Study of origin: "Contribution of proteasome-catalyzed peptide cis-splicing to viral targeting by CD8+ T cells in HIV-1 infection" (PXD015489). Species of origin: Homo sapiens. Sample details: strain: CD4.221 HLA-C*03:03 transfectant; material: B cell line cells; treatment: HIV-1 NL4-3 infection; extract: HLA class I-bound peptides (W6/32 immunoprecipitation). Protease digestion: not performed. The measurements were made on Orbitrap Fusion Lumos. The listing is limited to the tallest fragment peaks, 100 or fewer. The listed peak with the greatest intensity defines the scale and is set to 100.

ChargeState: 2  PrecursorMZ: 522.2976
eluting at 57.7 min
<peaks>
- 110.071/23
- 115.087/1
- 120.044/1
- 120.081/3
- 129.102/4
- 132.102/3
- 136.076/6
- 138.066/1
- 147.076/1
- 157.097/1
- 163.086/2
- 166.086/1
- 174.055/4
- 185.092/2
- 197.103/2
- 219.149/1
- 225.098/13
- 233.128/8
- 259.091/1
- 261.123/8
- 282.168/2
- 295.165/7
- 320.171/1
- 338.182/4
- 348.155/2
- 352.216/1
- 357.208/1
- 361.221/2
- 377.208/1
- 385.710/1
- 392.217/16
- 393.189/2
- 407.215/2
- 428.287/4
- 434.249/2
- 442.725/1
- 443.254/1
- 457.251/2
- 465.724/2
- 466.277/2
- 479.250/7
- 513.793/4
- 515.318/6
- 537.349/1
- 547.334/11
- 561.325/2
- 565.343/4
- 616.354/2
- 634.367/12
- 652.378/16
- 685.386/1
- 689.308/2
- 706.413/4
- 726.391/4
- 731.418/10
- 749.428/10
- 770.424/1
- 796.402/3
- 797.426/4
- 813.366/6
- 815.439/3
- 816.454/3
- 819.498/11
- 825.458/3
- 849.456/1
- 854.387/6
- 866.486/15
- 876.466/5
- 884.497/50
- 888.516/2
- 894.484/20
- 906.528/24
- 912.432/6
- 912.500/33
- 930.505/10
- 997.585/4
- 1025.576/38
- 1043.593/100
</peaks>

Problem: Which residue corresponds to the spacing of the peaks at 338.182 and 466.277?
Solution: With a residue mass of 128.095, lysine (K) matches the gap of 128.095.

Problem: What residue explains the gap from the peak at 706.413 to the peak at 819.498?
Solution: The residue mass of leucine or isoleucine (L/I) is 113.084, which matches the gap of 113.085.

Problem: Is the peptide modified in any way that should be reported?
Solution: Modifications to report: none.

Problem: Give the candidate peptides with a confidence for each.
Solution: HSIKVSPYL (0.99)

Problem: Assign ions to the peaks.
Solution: 132.102 y1, 295.165 y2, 392.217 y3, 479.250 y4, 706.413 y6, 819.498 y7, 906.528 y8, 225.098 b2, 338.182 b3, 466.277 b4, 565.343 b5, 652.378 b6, 749.428 b7, 912.500 b8, 888.516 y8-H2O, 320.171 b3-H2O, 547.334 b5-H2O, 634.367 b6-H2O, 731.418 b7-H2O, 894.484 b8-H2O, 197.103 a2, 537.349 a5, 884.497 a8, 1043.593 p, 157.097 int SP-CO, 185.092 int SP, 233.128 int PY-CO, 261.123 int PY, 348.155 int SPY, 428.287 int SIKV, 110.071 H immonium, 136.076 Y immonium

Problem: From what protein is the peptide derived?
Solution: Breast cancer type 2 susceptibility protein (BRCA2, P51587), residues 2147 to 2155.

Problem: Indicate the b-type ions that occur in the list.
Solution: b2, b3, b4, b5, b6, b7 and b8.

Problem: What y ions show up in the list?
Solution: y1, y2, y3, y4, y6, y7 and y8.